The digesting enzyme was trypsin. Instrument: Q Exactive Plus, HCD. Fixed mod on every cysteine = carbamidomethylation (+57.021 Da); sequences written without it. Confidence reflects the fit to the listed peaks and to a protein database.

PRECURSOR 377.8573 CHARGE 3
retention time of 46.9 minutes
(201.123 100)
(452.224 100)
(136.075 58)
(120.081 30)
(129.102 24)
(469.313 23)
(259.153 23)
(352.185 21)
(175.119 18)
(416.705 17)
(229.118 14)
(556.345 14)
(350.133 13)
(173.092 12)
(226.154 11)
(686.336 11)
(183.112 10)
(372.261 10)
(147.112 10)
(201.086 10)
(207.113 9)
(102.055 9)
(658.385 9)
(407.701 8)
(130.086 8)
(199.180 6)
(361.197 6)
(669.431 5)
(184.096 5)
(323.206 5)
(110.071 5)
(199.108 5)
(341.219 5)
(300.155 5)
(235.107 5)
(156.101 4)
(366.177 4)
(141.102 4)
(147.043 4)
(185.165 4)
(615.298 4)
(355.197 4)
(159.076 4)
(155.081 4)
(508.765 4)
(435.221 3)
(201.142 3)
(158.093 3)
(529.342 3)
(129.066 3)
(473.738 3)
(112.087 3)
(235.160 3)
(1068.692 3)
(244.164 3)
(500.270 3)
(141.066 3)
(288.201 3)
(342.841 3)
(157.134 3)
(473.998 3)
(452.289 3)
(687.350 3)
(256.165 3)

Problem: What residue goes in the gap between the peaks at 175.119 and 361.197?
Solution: The match is tryptophan (W): gap 186.078, residue mass 186.079.

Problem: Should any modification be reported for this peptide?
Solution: The answer is no.

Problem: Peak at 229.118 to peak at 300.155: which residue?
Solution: They sit 71.037 apart, and that matches alanine (A) (residue mass 71.037).

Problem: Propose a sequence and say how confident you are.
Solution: DLAEADRWR
Estimated confidence: 99%

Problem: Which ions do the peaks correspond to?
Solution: imm. E 102.06, imm. R-NH3 112.09, y1-NH3 158.09, internal AE-CO 173.09, y1 175.12, internal AE 201.09, a2 201.12, b2 229.12, y3^2 259.15, b3 300.16, y5^2 352.19, y2 361.20, y6-H2O^2 407.70, y6^2 416.71, y7^2 452.22, y3-NH3 500.27, y8^2 508.77, y4-NH3 615.30, y5-NH3 686.34
Further peaks fit a co-eluting peptide: YADLLSPPKK, charge 3, m/z 377.89; its peaks: y1 147.11, b2 235.11, b3 350.13, y3 372.26, y4 469.31, y5 556.35, y6 669.43